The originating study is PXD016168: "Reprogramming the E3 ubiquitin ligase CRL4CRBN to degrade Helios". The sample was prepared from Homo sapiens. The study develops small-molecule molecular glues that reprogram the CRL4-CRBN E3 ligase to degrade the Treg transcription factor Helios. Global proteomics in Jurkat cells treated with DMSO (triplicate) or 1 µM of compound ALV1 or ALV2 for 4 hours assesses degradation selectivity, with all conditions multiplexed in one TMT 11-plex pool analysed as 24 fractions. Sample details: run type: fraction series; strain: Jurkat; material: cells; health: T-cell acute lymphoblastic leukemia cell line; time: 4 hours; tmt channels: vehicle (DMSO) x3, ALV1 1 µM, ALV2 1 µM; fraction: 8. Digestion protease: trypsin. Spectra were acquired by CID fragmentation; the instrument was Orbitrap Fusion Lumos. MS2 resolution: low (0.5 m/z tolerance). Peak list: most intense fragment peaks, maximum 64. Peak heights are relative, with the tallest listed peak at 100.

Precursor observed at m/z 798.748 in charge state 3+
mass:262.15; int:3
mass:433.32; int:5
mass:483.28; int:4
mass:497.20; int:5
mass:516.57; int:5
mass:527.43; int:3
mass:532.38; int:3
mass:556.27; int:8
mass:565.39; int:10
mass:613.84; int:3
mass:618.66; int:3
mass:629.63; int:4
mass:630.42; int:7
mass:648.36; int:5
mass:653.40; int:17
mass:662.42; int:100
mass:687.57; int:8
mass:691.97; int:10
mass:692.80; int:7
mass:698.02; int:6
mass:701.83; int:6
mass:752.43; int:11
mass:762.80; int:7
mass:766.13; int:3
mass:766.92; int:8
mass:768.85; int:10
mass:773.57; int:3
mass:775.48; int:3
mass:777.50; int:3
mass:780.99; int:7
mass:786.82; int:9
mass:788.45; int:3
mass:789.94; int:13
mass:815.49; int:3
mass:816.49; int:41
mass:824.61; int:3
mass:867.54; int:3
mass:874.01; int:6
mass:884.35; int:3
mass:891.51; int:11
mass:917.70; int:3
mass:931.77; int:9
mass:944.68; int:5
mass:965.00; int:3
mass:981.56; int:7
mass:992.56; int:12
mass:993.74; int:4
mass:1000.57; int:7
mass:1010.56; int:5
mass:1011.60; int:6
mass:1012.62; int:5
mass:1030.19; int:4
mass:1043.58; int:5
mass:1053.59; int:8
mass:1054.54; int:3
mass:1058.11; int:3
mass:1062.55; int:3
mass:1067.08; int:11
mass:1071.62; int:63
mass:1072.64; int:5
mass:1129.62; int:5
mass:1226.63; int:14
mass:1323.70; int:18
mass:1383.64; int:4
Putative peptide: [TMT6plex]-GPVFGEPSAPPHTSGVSLGESR
How sure: high, 99%
Molecular formula: C102[13C]4H165N28[15N]O34 | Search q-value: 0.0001 | Protein match: Single Ig IL-1-related receptor (SIGIRR, Q6IA17) | Location: 360-381 | Organism: Homo sapiens | Stretches of unproven order: G1-V3, P7-S8, S14-G15, L18-E20, S21-R22
Explained peaks:
mass:262.15; int:3; annotation:y2
mass:433.32; int:5; annotation:?
mass:483.28; int:4; annotation:b3
mass:497.20; int:5; annotation:?
mass:516.57; int:5; annotation:?
mass:527.43; int:3; annotation:?
mass:532.38; int:3; annotation:?
mass:556.27; int:8; annotation:y11-H2O^2+
mass:565.39; int:10; annotation:y11^2+
mass:613.84; int:3; annotation:y12^2+
mass:618.66; int:3; annotation:?
mass:629.63; int:4; annotation:?
mass:630.42; int:7; annotation:b4
mass:648.36; int:5; annotation:y6
mass:653.40; int:17; annotation:y13-H2O^2+
mass:662.42; int:100; annotation:y13^2+
mass:687.57; int:8; annotation:b5
mass:691.97; int:10; annotation:?
mass:692.80; int:7; annotation:?
mass:698.02; int:6; annotation:y14^2+
mass:701.83; int:6; annotation:b12^2+
mass:752.43; int:11; annotation:b13^2+
mass:762.80; int:7; annotation:?
mass:766.13; int:3; annotation:?
mass:766.92; int:8; annotation:?
mass:768.85; int:10; annotation:?
mass:773.57; int:3; annotation:?
mass:775.48; int:3; annotation:?
mass:777.50; int:3; annotation:?
mass:780.99; int:7; annotation:?
mass:786.82; int:9; annotation:b14-H2O^2+
mass:788.45; int:3; annotation:a6
mass:789.94; int:13; annotation:y16^2+
mass:815.49; int:3; annotation:b15-H2O^2+
mass:816.49; int:41; annotation:b6
mass:824.61; int:3; annotation:b15^2+
mass:867.54; int:3; annotation:?
mass:874.01; int:6; annotation:?
mass:884.35; int:3; annotation:?
mass:891.51; int:11; annotation:y9
mass:917.70; int:3; annotation:b17^2+
mass:931.77; int:9; annotation:?
mass:944.68; int:5; annotation:?
mass:965.00; int:3; annotation:?
mass:981.56; int:7; annotation:?
mass:992.56; int:12; annotation:y10
mass:993.74; int:4; annotation:y10 isotope
mass:1000.57; int:7; annotation:b8
mass:1010.56; int:5; annotation:?
mass:1011.60; int:6; annotation:?
mass:1012.62; int:5; annotation:?
mass:1030.19; int:4; annotation:?
mass:1043.58; int:5; annotation:a9
mass:1053.59; int:8; annotation:b9-H2O
mass:1054.54; int:3; annotation:?
mass:1058.11; int:3; annotation:b20-H2O^2+
mass:1062.55; int:3; annotation:?
mass:1067.08; int:11; annotation:b20^2+
mass:1071.62; int:63; annotation:b9
mass:1072.64; int:5; annotation:b9 isotope
mass:1129.62; int:5; annotation:y11
mass:1226.63; int:14; annotation:y12
mass:1323.70; int:18; annotation:y13
mass:1383.64; int:4; annotation:?